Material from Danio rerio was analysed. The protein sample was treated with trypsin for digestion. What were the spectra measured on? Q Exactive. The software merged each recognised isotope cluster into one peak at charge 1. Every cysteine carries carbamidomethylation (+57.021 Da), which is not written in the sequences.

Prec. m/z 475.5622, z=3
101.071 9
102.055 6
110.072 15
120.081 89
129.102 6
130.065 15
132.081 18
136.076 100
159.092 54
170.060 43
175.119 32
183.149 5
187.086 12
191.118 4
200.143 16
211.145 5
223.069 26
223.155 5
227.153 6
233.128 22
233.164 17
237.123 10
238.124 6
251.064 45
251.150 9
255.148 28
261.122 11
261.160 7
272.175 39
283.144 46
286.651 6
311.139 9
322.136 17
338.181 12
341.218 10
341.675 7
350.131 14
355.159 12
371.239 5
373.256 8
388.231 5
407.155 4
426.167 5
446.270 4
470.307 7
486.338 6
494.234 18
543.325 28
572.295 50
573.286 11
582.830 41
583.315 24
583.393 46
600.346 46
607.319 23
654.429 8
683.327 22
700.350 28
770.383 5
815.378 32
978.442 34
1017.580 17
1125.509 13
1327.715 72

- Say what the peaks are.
  175.119,y1 +R
338.181,y2 +Y
238.124,y3^2 +H
572.295,y4 +P
286.651,y4^2
700.350,y5 +Q
815.378,y6 +D
978.442,y7 +Y
1125.509,y8 +F
683.327,y5-17
272.175,a2
407.155,int(YDQ)
426.167,int(FYD)
101.071,Q immonium
110.072,H immonium
120.081,F immonium
136.076,Y immonium
159.092,W immonium

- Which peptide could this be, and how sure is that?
  WLFYDQPHYR
Est. probability: 99%

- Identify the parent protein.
  Crystallin, gamma M2d11 (crygm2d11, A7MC01), residues 133 to 142; the same sequence is also encoded elsewhere (other genes: 9).